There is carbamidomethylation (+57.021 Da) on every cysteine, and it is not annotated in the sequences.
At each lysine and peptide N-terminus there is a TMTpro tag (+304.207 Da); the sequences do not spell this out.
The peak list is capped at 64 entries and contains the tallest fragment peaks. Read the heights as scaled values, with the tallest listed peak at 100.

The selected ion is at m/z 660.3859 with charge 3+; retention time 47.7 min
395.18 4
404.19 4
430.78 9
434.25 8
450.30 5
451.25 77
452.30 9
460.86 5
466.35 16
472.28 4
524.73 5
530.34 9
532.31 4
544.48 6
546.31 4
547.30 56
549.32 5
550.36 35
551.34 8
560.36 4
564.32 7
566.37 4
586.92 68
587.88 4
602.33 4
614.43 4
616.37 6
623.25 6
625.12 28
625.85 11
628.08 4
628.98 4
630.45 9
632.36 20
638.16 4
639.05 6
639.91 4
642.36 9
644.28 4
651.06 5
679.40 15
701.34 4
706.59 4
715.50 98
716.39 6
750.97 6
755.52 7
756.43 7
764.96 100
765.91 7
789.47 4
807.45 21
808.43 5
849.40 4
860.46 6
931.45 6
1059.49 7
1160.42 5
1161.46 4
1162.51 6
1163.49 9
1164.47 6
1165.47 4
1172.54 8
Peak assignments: y1+ +K 451.25, y2+ +V 550.36, y3+ +E 679.40, y4+ +Q 807.45, y7++ +AQI 560.36, b3+ +AST 564.32, b7+ 860.46, b7++ 430.78, b8+ +A 931.45, b8++ 466.35, b9+ +Q 1059.49, b9++ 530.34, b10+ +I 1172.54, b10++ 586.92, b12++ +QE 715.50, b13++ +V 764.96, y1-NH3+ 434.25, y2-H2O+ 532.31, b3-H2O+ 546.31, y1+ 13C 452.30, y4+ 13C 808.43
Rank 1: ASTPGAAAQIQEVK (confidence 99%)
Modifications: only the fixed ones
Calculated monoisotopic mass: 1978.1344 Da
Mass error: +0.7 ppm
Share of listed intensity explained: 62%
Bond coverage: 8 of 13
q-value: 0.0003
Source protein: Band 3 anion transport protein (SLC4A1, P02730)
Protein's organism: Homo sapiens
Stretches of unproven order: A1-T3, P4-A7

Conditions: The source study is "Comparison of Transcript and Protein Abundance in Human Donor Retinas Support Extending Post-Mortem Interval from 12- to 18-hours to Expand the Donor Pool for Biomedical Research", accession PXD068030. The specimen is from Homo sapiens. Sample details: material: retina (macular punch inferior to fovea); mixed in multiplex: post-mortem interval 12 h and 18 h, 7 donors; fraction: high pH fraction 23% acetonitrile. The protease used was trypsin. Peptides were fragmented with CID and the spectra were recorded on Orbitrap Eclipse. MS2 resolution: low (0.5 m/z tolerance).